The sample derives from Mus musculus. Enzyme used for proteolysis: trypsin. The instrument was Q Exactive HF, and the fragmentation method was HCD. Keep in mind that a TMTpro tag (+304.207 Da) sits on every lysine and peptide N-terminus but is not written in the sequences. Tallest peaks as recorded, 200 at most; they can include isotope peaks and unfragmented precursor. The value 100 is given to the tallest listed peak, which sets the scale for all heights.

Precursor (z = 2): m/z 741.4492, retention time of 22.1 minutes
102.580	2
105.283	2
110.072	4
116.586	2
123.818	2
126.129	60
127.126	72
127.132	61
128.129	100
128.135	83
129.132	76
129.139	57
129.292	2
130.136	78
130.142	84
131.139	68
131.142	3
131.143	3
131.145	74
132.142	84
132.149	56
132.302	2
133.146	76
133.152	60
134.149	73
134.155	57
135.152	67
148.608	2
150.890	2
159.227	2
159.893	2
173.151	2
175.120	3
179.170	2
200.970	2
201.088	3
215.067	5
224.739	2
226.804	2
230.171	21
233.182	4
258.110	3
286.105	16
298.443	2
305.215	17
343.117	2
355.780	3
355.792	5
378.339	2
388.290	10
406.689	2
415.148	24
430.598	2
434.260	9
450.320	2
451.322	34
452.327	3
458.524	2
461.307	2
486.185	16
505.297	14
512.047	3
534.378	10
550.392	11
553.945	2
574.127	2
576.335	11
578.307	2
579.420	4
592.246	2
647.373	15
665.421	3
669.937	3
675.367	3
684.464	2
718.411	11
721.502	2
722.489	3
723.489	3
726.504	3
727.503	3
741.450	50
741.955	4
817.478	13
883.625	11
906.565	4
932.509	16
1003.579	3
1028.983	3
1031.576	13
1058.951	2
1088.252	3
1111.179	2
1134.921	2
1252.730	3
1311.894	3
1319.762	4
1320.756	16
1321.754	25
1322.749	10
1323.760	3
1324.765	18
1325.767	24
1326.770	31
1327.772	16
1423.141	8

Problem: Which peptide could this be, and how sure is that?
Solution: EAAAAVDVK
Conf.: 0.99
Other candidates: none found

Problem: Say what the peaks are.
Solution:
tag reporter	126.129
tag reporter	127.126
tag reporter	127.132
tag reporter	128.129
tag reporter	128.135
tag reporter	129.132
tag reporter	129.139
tag reporter	130.136
tag reporter	130.142
tag reporter	131.139
tag reporter	131.142
tag reporter	131.143
tag reporter	131.145
tag reporter	132.142
tag reporter	132.149
tag reporter	133.146
tag reporter	133.152
tag reporter	134.149
tag reporter	134.155
tag reporter	135.152
intact tag	305.215
b1	434.260
y1	451.322
y1 isotope	452.327
b2	505.297
y2	550.392
b3	576.335
b4	647.373
y3	665.421
b5	718.411
p 2+	741.450
p 2+ isotope	741.955
b6	817.478
y6	906.565
b7	932.509
a8	1003.579
b8	1031.576

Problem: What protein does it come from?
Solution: Disco-interacting protein 2 homolog B (Dip2b, Q3UH60), residues 1115 to 1123.